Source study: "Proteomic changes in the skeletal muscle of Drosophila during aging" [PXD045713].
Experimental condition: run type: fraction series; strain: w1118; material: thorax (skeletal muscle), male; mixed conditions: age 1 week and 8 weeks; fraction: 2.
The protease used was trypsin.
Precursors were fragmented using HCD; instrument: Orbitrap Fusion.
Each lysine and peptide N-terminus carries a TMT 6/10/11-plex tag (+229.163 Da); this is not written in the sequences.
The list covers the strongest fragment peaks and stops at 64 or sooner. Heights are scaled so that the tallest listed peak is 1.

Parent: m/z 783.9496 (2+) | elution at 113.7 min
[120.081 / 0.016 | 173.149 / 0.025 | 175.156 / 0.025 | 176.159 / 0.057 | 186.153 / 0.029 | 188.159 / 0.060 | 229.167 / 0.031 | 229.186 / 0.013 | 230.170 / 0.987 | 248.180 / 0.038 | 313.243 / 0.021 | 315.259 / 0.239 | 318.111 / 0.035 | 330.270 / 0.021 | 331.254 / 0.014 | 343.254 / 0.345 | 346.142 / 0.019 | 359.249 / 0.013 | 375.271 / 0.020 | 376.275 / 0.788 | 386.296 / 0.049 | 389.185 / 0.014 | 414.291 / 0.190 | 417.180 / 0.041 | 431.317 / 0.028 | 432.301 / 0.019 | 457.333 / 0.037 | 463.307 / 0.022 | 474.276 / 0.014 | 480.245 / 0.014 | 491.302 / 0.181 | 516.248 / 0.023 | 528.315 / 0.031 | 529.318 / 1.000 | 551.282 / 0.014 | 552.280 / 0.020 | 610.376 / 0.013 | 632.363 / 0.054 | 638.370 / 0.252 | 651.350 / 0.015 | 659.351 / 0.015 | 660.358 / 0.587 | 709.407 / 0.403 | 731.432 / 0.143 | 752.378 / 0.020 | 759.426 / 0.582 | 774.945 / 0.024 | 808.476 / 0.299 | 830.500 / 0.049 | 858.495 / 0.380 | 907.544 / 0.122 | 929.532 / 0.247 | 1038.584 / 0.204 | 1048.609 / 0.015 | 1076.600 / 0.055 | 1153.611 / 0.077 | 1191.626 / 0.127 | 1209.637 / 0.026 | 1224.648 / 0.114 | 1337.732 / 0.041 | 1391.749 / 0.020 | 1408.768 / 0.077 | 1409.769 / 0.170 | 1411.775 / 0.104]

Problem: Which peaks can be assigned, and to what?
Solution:
imm F 120.081
whole tag 230.170
a1 315.259
int ADM 318.111
b1 343.254
int DMV 346.142
y1-NH3 359.249
y1 376.275
a2 386.296
b2 414.291
int ADMV 417.180
y2-NH3 474.276
y2 491.302
b3 529.318
a4 632.363
y3 638.370
b4 660.358
y4 709.407
a5 731.432
b5 759.426
parent-H2O^2 774.945
y5 808.476
a6 830.500
b6 858.495
y6 907.544
b7 929.532
y7 1038.584
a8 1048.609
b8 1076.600
y8 1153.611
b9 1191.626
y9 1224.648

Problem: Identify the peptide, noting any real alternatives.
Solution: LADMVVAFDK (very high)

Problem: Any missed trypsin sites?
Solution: Count: 0.